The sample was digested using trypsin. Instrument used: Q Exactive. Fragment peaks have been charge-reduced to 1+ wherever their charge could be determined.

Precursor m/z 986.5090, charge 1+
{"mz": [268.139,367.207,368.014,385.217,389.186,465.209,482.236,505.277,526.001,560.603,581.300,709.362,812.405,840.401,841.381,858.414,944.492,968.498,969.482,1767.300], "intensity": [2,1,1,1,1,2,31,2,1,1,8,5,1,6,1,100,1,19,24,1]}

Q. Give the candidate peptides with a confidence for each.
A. [Gln->pyro-Glu]-QRVDVQMK
ID confidence: secure

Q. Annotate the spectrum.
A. 482.236 b4, 969.482 parent-NH3, 968.498 parent-H2O, 581.300 b5, 840.401 b7, 709.362 b6, 268.139 b2, 465.209 b4-NH3, 505.277 y4, 812.405 a7, 367.207 b3

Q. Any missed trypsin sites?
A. 1, C-terminal to R2.

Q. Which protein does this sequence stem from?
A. Vitellogenin (NEMVEDRAFT_v1g205229, A7S177), residues 535 to 542.

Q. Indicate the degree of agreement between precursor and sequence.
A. The expected m/z is 986.5088, making the error +0.2 ppm.

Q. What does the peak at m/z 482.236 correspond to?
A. The signal at m/z 482.236 is annotated b4: the first 4 residues (QRVD), charge 1+.